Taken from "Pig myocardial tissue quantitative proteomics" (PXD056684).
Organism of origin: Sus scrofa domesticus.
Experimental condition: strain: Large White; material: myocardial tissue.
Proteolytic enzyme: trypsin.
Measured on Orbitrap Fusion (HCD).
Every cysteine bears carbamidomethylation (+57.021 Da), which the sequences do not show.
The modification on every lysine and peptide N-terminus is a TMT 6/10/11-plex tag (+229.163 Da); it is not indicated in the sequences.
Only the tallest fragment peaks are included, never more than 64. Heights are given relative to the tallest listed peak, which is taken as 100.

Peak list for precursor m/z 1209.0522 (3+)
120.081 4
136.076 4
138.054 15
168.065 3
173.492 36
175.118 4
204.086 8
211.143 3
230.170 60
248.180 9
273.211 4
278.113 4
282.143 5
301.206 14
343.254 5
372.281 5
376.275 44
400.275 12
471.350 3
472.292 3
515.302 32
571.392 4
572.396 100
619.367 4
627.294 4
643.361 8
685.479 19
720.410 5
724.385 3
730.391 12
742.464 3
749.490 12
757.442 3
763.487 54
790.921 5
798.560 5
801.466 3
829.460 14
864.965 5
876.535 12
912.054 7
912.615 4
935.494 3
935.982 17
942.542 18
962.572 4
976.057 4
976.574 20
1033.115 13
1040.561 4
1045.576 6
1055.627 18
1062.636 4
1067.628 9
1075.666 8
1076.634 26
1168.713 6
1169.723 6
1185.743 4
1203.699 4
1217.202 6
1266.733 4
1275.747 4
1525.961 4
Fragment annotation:
  572.40 y3+
  230.17 cleaved tag
  763.49 b10++
  376.28 y1+
  515.30 b3+
  1076.63 b16++
  976.57 b14++
  685.48 y4+
  942.54 b7+
  1055.63 b8+
  829.46 b6+
  301.21 b1+
  1033.12 b15++
  730.39 b5+
  876.54 b12++
  400.28 b2+
  1067.63 b16-H2O++
  1075.67 y7+
  643.36 b4+
  912.05 b13++
  1217.20 b19-H2O++
  1169.72 b9+ isotope
  1168.71 b9+
  372.28 a2+
  798.56 y5+
  278.11 int. YN
  1266.73 b20-H2O++
  1275.75 b20++
  1525.96 b10+
  627.29 int. PEAELS
  273.21 a1+
  136.08 immonium Y
  801.47 a6+
  471.35 int. LK
  211.14 int. LP
Proposed sequence: AVDQSVLLLKPEAELSPTTVYNLLPVK - 99%
Modifications: only the fixed ones | Theoretical neutral mass: 3624.1362 Da | Matched intensity: 75%